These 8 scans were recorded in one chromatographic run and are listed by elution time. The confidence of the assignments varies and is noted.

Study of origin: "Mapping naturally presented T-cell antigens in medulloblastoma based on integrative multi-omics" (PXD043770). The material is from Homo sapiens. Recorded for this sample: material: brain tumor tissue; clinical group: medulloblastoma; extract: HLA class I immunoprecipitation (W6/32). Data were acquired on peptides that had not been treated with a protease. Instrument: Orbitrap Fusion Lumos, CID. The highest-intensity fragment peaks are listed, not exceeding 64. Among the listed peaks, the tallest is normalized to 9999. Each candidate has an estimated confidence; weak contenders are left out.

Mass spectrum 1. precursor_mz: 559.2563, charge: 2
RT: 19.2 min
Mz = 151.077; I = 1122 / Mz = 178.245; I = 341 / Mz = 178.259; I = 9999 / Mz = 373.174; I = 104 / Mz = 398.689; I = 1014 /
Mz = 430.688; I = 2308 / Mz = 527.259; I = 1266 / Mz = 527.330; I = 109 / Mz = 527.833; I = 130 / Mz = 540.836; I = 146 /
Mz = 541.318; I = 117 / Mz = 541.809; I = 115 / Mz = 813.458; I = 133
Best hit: no peptide assigned

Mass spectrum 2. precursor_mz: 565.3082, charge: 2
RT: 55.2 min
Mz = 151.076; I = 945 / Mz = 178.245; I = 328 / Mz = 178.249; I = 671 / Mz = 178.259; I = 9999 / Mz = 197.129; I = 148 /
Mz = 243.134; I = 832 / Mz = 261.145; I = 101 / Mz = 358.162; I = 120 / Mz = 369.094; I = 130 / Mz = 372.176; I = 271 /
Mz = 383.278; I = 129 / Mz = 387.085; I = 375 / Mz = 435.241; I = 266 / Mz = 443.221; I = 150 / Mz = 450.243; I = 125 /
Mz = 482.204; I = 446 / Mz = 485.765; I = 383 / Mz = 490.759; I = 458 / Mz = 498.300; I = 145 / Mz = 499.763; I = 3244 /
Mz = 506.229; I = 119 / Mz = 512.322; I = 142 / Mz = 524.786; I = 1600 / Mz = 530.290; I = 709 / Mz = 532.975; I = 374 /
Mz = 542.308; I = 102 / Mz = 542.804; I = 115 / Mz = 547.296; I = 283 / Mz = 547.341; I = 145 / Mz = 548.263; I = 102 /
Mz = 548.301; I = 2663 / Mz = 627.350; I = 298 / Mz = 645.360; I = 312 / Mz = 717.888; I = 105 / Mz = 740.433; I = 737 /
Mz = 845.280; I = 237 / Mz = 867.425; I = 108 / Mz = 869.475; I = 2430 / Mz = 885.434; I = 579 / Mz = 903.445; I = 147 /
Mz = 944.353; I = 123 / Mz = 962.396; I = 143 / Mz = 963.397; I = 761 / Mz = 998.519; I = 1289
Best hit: ILREDLEEL
Match confidence: 0.95
Close rivals: none
Error: -0.7 ppm; Taxon: Homo sapiens
Ions assigned: 499.76 (b8++) | 869.48 (b7+) | 998.52 (b8+) | 243.13 (y2-H2O+) | 740.43 (b6+) | 885.43 (y7-H2O+) | 490.76 (b8-H2O++) | 627.35 (b5+) | 372.18 (y3-H2O+) | 435.24 (b7++) | 443.22 (y7-H2O++) | 903.45 (y7+) | 512.32 (b4+) | 383.28 (b3+) | 358.16 (int. EDL) | 261.15 (y2+)

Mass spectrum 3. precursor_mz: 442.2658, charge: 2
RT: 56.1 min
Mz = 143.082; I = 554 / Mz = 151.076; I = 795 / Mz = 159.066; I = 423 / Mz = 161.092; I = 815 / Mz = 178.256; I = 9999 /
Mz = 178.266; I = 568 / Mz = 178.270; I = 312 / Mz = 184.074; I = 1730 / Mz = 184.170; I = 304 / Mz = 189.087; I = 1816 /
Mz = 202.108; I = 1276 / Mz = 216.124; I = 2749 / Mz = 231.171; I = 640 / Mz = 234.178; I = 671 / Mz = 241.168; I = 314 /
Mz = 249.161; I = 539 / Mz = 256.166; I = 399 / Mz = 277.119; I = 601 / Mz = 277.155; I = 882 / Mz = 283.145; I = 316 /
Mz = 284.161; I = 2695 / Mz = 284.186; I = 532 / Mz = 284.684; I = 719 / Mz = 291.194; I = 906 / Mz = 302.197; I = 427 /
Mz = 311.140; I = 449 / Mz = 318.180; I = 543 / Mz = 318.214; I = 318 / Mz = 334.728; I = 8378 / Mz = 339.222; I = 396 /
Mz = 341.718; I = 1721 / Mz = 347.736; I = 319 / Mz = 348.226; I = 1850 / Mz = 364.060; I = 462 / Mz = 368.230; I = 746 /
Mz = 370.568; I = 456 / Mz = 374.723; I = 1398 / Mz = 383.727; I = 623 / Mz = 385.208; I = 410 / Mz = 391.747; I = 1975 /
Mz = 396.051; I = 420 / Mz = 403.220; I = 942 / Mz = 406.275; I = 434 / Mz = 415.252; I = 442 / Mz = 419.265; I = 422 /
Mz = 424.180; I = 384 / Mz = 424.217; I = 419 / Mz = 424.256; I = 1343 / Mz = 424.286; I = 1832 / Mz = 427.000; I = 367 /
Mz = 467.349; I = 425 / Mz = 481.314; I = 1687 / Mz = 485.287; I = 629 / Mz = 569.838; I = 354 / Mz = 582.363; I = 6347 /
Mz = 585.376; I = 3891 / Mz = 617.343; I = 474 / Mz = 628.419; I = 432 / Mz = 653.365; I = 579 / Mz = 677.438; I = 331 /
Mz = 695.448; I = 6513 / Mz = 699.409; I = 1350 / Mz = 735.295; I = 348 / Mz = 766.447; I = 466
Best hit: STITLHLV
Match confidence: 0.95
Close rivals: none
Error: -0.5 ppm; Taxon: Homo sapiens
Ions assigned: 695.45 (y6+) | 582.36 (y5+) | 284.16 (b3-H2O+) | 348.23 (y6++) | 189.09 (b2+) | 481.31 (y4+) | 374.72 (b7-H2O++) | 403.22 (b4+) | 161.09 (a2+) | 368.23 (y3+) | 231.17 (y2+) | 383.73 (b7++) | 653.37 (b6+) | 318.18 (b6-H2O++) | 766.45 (b7+) | 385.21 (b4-H2O+) | 339.22 (y6-H2O++) | 677.44 (y6-H2O+)

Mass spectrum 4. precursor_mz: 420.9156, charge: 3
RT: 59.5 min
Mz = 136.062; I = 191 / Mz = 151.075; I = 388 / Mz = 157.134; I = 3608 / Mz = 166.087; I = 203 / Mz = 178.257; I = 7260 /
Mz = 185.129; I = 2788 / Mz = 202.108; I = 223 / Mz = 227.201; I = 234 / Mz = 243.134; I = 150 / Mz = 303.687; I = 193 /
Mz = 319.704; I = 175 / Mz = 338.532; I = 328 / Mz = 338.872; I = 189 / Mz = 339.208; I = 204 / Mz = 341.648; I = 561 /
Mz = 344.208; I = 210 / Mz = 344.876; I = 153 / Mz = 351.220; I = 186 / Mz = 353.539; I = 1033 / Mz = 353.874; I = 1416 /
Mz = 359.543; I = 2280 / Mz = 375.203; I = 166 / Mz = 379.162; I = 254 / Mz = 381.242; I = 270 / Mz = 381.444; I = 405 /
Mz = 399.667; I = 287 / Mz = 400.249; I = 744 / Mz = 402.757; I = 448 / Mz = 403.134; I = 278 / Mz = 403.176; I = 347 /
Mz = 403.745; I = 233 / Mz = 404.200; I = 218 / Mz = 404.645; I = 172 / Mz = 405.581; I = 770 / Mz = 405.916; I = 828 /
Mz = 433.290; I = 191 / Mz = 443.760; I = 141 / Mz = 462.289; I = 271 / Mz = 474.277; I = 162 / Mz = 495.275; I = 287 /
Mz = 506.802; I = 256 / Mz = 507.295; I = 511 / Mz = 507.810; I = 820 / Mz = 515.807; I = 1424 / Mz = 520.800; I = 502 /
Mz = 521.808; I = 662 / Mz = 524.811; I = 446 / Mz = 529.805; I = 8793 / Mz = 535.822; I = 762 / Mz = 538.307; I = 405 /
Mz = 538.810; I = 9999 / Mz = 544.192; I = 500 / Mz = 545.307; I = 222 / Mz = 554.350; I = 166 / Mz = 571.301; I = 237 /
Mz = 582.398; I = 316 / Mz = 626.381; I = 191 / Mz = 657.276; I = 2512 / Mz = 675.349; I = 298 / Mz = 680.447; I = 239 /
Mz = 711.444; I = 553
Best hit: no confident match

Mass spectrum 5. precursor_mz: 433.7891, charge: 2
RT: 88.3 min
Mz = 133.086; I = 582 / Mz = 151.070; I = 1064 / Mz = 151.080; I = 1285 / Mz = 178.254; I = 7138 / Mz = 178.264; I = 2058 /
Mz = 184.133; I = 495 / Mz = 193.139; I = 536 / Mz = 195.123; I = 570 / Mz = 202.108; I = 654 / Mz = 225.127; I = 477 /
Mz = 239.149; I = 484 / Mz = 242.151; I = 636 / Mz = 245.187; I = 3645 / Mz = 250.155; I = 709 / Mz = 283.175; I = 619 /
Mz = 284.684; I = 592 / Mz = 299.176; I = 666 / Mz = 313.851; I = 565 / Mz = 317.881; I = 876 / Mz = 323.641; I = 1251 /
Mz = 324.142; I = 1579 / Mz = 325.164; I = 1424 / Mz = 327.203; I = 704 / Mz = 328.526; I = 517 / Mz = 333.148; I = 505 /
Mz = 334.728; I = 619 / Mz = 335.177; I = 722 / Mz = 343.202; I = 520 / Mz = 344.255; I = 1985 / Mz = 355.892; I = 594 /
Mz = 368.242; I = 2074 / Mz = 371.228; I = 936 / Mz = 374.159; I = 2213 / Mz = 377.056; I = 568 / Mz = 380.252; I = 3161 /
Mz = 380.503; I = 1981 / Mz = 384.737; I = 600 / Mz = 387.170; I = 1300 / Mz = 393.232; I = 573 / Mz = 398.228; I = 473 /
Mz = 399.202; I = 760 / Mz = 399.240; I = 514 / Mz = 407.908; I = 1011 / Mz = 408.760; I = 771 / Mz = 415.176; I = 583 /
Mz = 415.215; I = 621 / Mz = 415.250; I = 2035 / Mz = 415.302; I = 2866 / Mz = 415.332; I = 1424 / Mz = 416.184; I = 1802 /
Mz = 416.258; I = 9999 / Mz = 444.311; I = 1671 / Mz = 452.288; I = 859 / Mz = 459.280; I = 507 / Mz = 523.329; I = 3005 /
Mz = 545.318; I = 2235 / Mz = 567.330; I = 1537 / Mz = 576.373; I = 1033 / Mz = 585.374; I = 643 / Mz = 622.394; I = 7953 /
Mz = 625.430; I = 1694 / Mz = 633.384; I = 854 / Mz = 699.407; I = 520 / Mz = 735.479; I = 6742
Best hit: GLAPIAVIL
Match confidence: 0.85
Close rivals: none
Error: -0.0 ppm; Taxon: Homo sapiens
Ions assigned: 622.39 (b7+) | 735.48 (b8+) | 245.19 (y2+) | 523.33 (b6+) | 344.26 (y3+) | 625.43 (y6+) | 452.29 (b5+) | 242.15 (b3+)

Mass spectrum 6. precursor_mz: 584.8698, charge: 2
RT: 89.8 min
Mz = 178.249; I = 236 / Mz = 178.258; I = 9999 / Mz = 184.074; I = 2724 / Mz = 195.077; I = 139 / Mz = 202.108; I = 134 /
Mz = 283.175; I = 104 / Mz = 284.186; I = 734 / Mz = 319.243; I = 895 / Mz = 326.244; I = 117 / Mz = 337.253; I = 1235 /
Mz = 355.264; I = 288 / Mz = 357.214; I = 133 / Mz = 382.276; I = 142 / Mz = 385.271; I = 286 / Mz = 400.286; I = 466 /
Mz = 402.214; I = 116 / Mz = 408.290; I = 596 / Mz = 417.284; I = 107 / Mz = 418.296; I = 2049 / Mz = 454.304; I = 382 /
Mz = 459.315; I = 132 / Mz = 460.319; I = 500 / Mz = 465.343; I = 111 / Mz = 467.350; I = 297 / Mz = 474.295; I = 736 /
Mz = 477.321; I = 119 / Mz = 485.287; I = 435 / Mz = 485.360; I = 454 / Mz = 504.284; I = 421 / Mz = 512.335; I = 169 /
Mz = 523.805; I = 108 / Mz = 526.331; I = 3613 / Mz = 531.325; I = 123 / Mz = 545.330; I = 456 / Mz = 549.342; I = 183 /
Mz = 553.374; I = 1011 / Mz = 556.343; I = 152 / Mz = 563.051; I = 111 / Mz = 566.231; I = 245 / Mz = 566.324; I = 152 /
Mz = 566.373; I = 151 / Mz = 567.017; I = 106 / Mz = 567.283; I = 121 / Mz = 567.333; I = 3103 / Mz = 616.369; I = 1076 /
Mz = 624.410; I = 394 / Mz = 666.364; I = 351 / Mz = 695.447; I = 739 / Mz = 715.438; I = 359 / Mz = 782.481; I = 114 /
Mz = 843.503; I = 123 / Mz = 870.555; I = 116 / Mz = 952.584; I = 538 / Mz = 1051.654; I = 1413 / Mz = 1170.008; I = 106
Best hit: LLVGAVAASLGVV
Match confidence: 0.99
Close rivals: none
Error: +2.0 ppm; Taxon: Homo sapiens
Ions assigned: 1051.65 (b12+) | 616.37 (y7+) | 553.37 (b6+) | 695.45 (b8+) | 474.30 (y5+) | 952.58 (b11+) | 545.33 (y6+) | 624.41 (b7+) | 454.30 (b5+) | 715.44 (y8+) | 843.50 (y10+) | 326.24 (b3+) | 782.48 (b9+)

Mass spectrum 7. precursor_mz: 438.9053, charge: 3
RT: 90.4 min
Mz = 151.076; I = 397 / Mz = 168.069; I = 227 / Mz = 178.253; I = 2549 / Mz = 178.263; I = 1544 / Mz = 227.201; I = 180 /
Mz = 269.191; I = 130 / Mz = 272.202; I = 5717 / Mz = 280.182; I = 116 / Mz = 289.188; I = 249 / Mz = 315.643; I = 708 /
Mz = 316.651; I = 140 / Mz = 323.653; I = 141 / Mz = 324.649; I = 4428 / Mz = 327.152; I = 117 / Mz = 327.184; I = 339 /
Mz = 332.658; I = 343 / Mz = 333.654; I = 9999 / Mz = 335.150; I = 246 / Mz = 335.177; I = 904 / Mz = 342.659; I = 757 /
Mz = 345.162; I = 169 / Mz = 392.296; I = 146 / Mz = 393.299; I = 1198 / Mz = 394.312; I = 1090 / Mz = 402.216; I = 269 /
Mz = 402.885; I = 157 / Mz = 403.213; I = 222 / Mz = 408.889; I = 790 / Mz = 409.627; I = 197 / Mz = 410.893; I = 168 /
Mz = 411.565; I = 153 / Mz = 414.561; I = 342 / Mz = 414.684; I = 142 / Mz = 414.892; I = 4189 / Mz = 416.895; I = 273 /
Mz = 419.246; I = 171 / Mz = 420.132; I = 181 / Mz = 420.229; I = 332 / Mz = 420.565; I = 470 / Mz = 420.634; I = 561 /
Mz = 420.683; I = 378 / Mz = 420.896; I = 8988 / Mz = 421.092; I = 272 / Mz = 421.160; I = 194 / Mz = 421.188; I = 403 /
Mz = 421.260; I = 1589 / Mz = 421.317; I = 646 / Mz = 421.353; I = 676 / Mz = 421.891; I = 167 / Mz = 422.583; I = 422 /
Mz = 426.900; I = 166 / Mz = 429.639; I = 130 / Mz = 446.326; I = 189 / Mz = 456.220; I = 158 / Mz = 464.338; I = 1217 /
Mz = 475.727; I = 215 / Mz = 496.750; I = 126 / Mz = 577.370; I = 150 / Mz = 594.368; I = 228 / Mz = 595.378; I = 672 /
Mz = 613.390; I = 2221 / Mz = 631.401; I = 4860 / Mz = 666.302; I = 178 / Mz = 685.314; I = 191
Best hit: unknown

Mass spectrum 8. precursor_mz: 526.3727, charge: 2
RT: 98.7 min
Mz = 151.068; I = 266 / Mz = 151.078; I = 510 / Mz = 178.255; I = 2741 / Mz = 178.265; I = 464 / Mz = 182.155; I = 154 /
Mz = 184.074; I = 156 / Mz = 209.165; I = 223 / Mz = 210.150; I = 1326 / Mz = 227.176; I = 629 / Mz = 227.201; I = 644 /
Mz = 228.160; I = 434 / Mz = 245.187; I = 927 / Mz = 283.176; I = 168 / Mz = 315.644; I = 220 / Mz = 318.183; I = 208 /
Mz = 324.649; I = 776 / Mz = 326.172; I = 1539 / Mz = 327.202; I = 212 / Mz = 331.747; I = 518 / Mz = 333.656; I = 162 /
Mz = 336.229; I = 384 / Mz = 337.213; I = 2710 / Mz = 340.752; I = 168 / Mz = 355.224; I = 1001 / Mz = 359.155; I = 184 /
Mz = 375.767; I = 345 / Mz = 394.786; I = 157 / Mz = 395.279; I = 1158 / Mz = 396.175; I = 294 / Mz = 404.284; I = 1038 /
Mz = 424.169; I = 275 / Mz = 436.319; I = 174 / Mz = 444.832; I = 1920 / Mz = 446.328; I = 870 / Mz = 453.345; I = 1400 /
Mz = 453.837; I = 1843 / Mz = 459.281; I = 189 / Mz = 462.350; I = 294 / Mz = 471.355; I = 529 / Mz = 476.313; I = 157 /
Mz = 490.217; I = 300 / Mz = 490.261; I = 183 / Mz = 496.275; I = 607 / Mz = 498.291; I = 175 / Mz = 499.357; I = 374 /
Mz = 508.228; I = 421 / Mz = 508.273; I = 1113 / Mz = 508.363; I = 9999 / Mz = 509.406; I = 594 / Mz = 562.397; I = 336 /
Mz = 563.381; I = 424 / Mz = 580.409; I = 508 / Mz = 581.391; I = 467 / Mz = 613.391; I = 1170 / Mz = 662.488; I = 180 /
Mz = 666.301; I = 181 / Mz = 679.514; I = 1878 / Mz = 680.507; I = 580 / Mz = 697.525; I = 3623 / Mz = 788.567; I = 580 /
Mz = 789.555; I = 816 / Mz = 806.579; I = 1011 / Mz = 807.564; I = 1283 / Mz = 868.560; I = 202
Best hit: no confident match